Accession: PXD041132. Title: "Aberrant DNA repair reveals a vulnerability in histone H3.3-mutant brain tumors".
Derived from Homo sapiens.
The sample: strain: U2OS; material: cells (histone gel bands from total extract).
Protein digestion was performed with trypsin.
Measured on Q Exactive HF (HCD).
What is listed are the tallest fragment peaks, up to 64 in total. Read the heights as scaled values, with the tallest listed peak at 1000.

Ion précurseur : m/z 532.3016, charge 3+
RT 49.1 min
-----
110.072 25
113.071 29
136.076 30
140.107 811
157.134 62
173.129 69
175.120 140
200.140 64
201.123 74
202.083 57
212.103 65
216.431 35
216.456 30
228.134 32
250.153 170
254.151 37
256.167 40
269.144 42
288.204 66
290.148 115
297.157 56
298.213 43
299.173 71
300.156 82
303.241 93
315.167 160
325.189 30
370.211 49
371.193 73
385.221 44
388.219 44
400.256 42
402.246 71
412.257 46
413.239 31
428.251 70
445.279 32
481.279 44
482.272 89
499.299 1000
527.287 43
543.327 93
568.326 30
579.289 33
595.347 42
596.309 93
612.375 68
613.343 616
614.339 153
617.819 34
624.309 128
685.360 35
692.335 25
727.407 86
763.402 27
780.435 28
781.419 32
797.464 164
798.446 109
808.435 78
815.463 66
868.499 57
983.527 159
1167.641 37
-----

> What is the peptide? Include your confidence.
ISNLK[+56.0262]DAK[+56.0262]NPNLR, high, 90%

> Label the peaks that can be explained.
175.120  y1
288.204  y2
402.246  y3
499.299  y4
250.153  y4²⁺
613.343  y5
797.464  y6
868.499  y7
983.527  y8
1167.641  y9
201.123  b2
315.167  b3
428.251  b4
612.375  b5
385.221  y3-NH3
482.272  y4-NH3
297.157  b3-H2O
595.347  b5-NH3
173.129  a2
400.256  a4
200.140  int NL-CO
202.083  int SN
212.103  int NP
228.134  int NL
256.167  int AK[+56.0262]
298.213  int LK[+56.0262]
299.173  int K[+56.0262]N
300.156  int K[+56.0262]D
325.189  int PNL
370.211  int AK[+56.0262]N
371.193  int K[+56.0262]DA
412.257  int NLK[+56.0262]
413.239  int LK[+56.0262]D
527.287  int NLK[+56.0262]D